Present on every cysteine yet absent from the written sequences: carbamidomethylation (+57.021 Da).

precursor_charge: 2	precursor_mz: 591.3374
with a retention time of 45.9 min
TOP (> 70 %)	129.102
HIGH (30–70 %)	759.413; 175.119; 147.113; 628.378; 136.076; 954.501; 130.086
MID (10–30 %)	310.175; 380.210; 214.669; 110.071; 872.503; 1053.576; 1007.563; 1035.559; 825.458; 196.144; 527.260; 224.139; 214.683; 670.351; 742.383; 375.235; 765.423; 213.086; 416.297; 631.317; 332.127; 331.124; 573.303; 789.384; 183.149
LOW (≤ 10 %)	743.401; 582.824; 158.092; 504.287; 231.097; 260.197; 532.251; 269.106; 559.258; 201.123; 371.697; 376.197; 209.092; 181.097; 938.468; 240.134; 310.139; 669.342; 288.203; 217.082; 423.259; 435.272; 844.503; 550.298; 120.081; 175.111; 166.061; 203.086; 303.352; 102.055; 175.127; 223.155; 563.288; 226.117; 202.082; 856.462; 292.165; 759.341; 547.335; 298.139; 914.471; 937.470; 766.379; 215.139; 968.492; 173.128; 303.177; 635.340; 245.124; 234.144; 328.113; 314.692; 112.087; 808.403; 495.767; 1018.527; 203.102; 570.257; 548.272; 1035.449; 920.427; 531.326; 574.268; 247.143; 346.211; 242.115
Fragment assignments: y1 +K = 147.11, y2 +Y = 310.18, y3 +I = 423.26, y5 +PD = 635.34, y7 +YR = 954.50, y8 +V = 1053.58, b4 = 547.34, b6 +PD = 759.41, b6^2+ = 380.21, b7 +I = 872.50, b8 +Y = 1035.56, y1-H2O = 129.10, y1-NH3 = 130.09, y2-H2O = 292.17, y7-NH3 = 937.47, b6-NH3 = 742.38, b6-NH3^2+ = 371.70, b8-NH3 = 1018.53, a7 = 844.50, a8 = 1007.56, parent-NH3^2+ = 582.82, int(YRPD) = 532.25, Imm-R-NH3 = 112.09, Imm-Y = 136.08
Assignment: KVYRPDIYK
Confidence: very strong
Mods: none
Theoretical neutral mass: 1180.6604 Da
Mass error: -0.2 ppm
Backbone bonds with an ion: 6 of 8
Measured neutral mass: 1180.660 Da
Residues the ladder does not order: Y3-R4, P5-D6

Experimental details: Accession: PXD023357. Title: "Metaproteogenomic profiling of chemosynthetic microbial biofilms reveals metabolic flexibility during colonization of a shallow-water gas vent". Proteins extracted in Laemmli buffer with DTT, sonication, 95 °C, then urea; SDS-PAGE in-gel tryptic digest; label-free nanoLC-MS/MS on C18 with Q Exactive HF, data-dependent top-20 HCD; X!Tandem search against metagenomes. Conditions of this sample: organism: microbial mat metagenome (Epsilon- and Gammaproteobacteria); material: filamentous microbial biofilm; setting: shallow-water marine gas vent, about 3 m depth; extract: total protein, Laemmli buffer and urea, in-gel trypsin digest; method: label-free nanoLC-MS/MS, C18, Q Exactive HF, data-dependent acquisition. Proteins were digested with trypsin.